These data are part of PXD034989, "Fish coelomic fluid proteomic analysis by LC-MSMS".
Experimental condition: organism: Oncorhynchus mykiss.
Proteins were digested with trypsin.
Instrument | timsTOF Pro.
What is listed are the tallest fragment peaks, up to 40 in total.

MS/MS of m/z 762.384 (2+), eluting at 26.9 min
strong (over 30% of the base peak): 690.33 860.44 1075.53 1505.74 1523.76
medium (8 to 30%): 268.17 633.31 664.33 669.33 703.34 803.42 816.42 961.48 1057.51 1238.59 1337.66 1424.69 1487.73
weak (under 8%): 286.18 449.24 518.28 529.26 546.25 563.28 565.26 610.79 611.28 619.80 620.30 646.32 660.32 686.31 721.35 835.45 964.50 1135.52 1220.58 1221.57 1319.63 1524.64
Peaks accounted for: 518.28 y4, 1075.53 y10, 1238.59 y11 +Y, 619.80 y11++, 1337.66 y12 +V, 669.33 y12++, 1424.69 y13 +S, 449.24 b4, 1135.52 b11, 1057.51 y10-H2O, 529.26 y10-H2O++, 1220.58 y11-H2O, 1221.57 y11-NH3, 610.79 y11-H2O++, 611.28 y11-NH3++, 1319.63 y12-H2O, 660.32 y12-H2O++, 268.17 b3-H2O, 546.25 b5-H2O, 1523.76 prec, 620.30 y11++ isotope
Leading candidate: VSVYDTGLGNEIEK
Posterior probability: 90%
Also possible: none
Molecular formula: C66H106N16O25
Theoretical neutral mass: 1522.7515 Da
Bond coverage: 6 of 13
Precursor neutral mass: 1522.753 Da